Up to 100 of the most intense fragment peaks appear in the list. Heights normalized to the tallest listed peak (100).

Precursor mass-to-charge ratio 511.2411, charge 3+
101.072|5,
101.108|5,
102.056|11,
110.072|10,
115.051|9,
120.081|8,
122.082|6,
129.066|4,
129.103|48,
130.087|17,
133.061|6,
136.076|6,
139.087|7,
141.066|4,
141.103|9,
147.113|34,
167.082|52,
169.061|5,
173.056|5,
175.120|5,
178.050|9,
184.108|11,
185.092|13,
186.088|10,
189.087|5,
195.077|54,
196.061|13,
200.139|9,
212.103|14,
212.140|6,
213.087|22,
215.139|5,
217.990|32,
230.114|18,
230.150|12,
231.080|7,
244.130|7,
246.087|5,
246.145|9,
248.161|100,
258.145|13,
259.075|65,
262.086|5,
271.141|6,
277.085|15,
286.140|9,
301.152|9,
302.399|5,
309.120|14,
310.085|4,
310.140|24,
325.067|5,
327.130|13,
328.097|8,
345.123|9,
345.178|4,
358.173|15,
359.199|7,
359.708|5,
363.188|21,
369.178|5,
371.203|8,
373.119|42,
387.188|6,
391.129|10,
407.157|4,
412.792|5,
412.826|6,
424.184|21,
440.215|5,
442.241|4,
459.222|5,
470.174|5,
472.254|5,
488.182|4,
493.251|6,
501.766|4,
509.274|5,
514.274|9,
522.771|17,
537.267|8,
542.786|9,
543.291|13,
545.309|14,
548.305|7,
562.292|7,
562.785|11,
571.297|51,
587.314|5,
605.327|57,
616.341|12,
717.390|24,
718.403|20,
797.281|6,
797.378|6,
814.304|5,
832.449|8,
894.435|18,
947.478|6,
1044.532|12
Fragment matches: y1 +K (147.11); y2 +T (248.16); y3 +D (363.19); y4 +K[GG] (605.33); y5 +I (718.40); y5++ (359.71); y6 +N (832.45); y7 +D (947.48); y8 +P (1044.53); y8++ (522.77); y9++ +P (571.30); b2 +EM[Oxidation] (277.09); b3 +N (391.13); b4 +P (488.18); b7 +PDN (814.30); y1-H2O (129.10); y1-NH3 (130.09); y2-H2O (230.15); y3-H2O (345.18); y4-H2O (587.31); y9-H2O++ (562.29); y9-NH3++ (562.79); b2-CH4SO (213.09); b2-H2O (259.08); b3-CH4SO (327.13); b3-H2O (373.12); b4-CH4SO (424.18); b4-H2O (470.17); b7-NH3 (797.28); a1 (102.06); internal NP-CO (184.11); internal NP (212.10); internal M[Oxidation]N (262.09); internal PPD (310.14); internal K[GG]D (358.17); internal PDNI (440.22); internal K[GG]DT (459.22); internal PPDNI (537.27); internal PDNIK[GG]D (797.38); immonium K (101.11)
Proposed peptide: EM[Oxidation]NPPDNIK[GG]DTK
Confidence: high
Elemental formula: C62H102N18O25S; Theoretical neutral mass: 1530.6984 Da; Error: +2.0 ppm; Bonds covered: 10 of 11; Source protein: Interleukin-18 (IL18, Q14116); Residues: 121-132; Organism: Homo sapiens; Measured neutral mass: 1530.701 Da; Stretches of unproven order: E1-M2

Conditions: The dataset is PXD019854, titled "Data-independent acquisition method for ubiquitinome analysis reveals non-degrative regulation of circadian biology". Organism of origin: Homo sapiens. Experimental condition: strain: U2OS; material: cells; treatment: MG132 (proteasome inhibitor); dose: 10 µM; time: 4 h; medium: DMEM with 10% fetal bovine serum; extract: diGly (K-ε-GG) antibody enrichment; fraction: pool P1. The protease used was trypsin. Fragmentation was carried out by HCD, with Q Exactive as the instrument.